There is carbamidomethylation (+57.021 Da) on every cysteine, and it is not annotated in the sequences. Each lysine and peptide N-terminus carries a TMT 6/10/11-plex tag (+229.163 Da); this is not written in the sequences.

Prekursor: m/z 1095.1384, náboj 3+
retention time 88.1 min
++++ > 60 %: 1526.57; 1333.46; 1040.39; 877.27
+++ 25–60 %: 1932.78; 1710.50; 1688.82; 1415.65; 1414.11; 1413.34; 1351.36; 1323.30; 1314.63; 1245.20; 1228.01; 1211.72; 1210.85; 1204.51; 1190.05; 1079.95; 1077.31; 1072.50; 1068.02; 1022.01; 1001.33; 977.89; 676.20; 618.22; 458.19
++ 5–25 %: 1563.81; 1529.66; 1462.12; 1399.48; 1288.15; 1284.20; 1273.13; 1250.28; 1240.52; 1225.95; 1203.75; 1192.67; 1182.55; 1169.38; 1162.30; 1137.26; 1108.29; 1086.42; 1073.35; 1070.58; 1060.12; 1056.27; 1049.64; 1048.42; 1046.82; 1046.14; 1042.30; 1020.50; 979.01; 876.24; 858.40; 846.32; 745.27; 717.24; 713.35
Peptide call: LEQLCQAGGQCVDEDSSHYCVCPEGR (very high, 99%)
Mods: only the fixed ones | Calculated mass: 3282.4001 Da | Bond coverage: 12 of 25 | Organism: Homo sapiens | Observed mass: 3282.393 Da | Order not shown by the fragments: L1-L4, C5-A7, G8-Q10, C11-V12, E14-D15, S16-H18, P23-E24, G25-R26
Peak identities: {"458.19": "y4", "618.22": "y5", "717.24": "y6", "877.27": "y7", "1040.39": "y8", "1351.36": "y11", "676.20": "y11++", "1710.50": "y14", "713.35": "b4", "1072.50": "b7", "1314.63": "b10", "1688.82": "b13", "1932.78": "b15", "1204.51": "b19++", "1284.20": "b20++", "1413.34": "b22++", "1526.57": "b24++", "1001.33": "b6 or b16-H2O++", "1462.12": "b23++ or y25-H2O++", "1073.35": "b7 13C"}

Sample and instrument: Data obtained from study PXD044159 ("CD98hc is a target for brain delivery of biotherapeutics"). This sample is of Homo sapiens origin. Peptides were produced with trypsin as the protease. Instrument: Orbitrap Fusion, CID. The fragment scans are low resolution (about ±0.5 m/z).